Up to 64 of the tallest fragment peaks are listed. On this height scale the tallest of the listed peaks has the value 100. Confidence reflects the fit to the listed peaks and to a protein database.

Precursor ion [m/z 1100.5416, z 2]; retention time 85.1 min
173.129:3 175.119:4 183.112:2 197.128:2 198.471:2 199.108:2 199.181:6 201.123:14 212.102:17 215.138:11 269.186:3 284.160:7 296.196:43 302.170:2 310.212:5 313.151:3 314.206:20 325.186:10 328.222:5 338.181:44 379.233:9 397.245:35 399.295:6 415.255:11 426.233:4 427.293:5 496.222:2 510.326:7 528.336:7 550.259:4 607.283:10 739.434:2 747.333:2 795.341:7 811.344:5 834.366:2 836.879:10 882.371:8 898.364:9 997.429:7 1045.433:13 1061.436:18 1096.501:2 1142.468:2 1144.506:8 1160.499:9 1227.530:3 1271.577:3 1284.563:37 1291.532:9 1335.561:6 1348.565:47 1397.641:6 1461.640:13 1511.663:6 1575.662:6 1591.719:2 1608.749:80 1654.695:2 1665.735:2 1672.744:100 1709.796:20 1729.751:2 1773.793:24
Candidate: ISLITPNIGM(ox)VYSGMGPDYR
Estimated confidence: 50%
Could also be: ISLITPNIGMVYSGM(ox)GPDYR (45%)
Same sequence; the site is what is uncertain.
From protein: Proteasome subunit alpha type (SMACR_06755, A0A8S8ZT95)
Precursor neutral mass: 2199.069 Da
Peak identities for the leading candidate: 173.13 is a2; 175.12 is y1; 183.11 is b2-H2O; 197.13 is internal IT-H2O; 199.11 is internal TP; 201.12 is b2; 212.10 is internal PN; 215.14 is internal IT; 296.20 is b3-H2O; 310.21 is internal LIT-H2O; 313.15 is internal TPN; 314.21 is b3; 325.19 is internal PNI; 328.22 is internal LIT; 338.18 is y2; 399.30 is a4; 415.26 is internal SLIT; 426.23 is internal ITPN; 427.29 is b4; 510.33 is b5-H2O; 528.34 is b5; 550.26 is y4; 607.28 is y5; 739.43 is b7; 795.34 is y7; 836.88 is y15 2+; 882.37 is y8; 1045.43 is y9; 1144.51 is y10; 1284.56 is y12-CH4SO; 1291.53 is y11; 1348.57 is y12; 1397.64 is y13-CH4SO; 1461.64 is y13; 1575.66 is y14; 1608.75 is y15-CH4SO; 1672.74 is y15; 1709.80 is y16-CH4SO; 1773.79 is y16

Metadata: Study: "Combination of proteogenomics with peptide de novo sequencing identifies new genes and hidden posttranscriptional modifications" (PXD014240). Sample source (organism): Sordaria macrospora. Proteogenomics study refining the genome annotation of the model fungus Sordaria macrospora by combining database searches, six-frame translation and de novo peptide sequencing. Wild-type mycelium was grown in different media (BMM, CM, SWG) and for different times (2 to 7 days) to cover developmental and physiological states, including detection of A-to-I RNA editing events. Sample conditions: strain: R19027 (wild type); genotype: wild type; genome: PRJNA391581; material: mycelium; time: 7 days; medium: BMM liquid medium; method: trypsin digestion, pH 8. The peptides result from digestion with trypsin.